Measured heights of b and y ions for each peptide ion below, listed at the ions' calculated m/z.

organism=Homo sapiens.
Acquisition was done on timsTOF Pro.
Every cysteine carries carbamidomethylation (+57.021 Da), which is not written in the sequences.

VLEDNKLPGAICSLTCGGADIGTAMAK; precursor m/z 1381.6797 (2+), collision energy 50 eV
-----
571.272, 41.1 <b5>
578.297, 100.0 <y6>
691.381, 37.5 <y7>
699.367, 17.9 <b6>
806.408, 19.6 <y8>
812.451, 82.1 <b7>
-----

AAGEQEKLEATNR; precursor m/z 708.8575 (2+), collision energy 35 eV
-----
390.210, 50.6 <y3>
457.204, 60.9 <b5>
461.247, 60.9 <y4>
590.289, 47.1 <y5>
703.373, 100.0 <y6>
714.342, 81.6 <b7>
831.468, 60.9 <y7>
960.511, 23.0 <y8>
-----

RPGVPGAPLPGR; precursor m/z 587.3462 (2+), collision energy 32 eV
-----
254.161, 34.7 <b2>
311.183, 7.1 <b3>
329.193, 100.0 <y3>
410.251, 51.1 <b4>
442.277, 36.2 <y4>
507.304, 39.7 <b5>
539.330, 60.3 <y5>
564.325, 28.4 <b6>
610.367, 37.6 <y6>
635.362, 83.7 <b7>
667.389, 9.9 <y7>
732.415, 23.4 <b8>
764.441, 78.0 <y8>
845.499, 34.0 <b9>
863.510, 20.6 <y9>
920.531, 41.1 <y10>
999.573, 61.7 <b11>
1017.584, 38.3 <y11>
-----

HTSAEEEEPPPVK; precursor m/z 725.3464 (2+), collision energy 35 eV
-----
440.287, 88.3 <y4>
537.340, 100.0 <y5>
655.268, 67.6 <b6>
666.382, 18.0 <y6>
784.311, 38.7 <b7>
795.425, 65.8 <y7>
913.353, 55.9 <b8>
924.467, 45.0 <y8>
1124.547, 23.4 <y10>
1211.579, 60.4 <y11>
1312.627, 9.0 <y12>
-----

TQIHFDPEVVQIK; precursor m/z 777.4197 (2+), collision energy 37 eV
-----
230.114, 59.7 <b2>
343.198, 36.8 <b3>
388.255, 21.5 <y3>
480.257, 56.2 <b4>
487.324, 22.9 <y4>
586.392, 15.3 <y5>
627.325, 27.8 <b5>
742.352, 100.0 <b6>
812.488, 25.0 <y7>
927.515, 25.0 <y8>
968.447, 7.6 <b8>
1067.516, 21.5 <b9>
1074.583, 34.7 <y9>
1211.642, 35.4 <y10>
-----

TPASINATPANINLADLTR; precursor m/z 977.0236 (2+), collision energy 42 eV
-----
270.145, 52.3 <b3>
276.167, 43.7 <y2>
357.177, 35.1 <b4>
389.251, 32.2 <y3>
470.261, 53.5 <b5>
504.278, 48.3 <y4>
575.315, 39.1 <y5>
584.304, 57.5 <b6>
655.341, 43.7 <b7>
688.399, 15.5 <y6>
756.389, 100.0 <b8>
802.442, 39.6 <y7>
915.526, 6.3 <y8>
924.479, 12.6 <b10>
1029.569, 13.2 <y9>
1038.521, 16.7 <b11>
1151.605, 23.6 <b12>
1197.659, 37.9 <y11>
1298.706, 15.5 <y12>
1369.743, 24.7 <y13>
1483.786, 26.4 <y14>
-----

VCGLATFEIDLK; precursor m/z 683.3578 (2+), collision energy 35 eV
-----
260.106, 43.5 <b2>
260.197, 45.7 <y2>
317.128, 44.9 <b3>
375.224, 51.5 <y3>
430.212, 38.4 <b4>
488.308, 52.9 <y4>
501.249, 19.6 <b5>
602.297, 8.0 <b6>
617.350, 76.8 <y5>
749.365, 17.4 <b7>
764.419, 50.7 <y6>
865.467, 100.0 <y7>
878.408, 15.2 <b8>
936.504, 84.8 <y8>
991.492, 44.9 <b9>
1049.588, 32.6 <y9>
1106.519, 17.4 <b10>
1106.609, 45.7 <y10>
1266.640, 30.4 <y11>
-----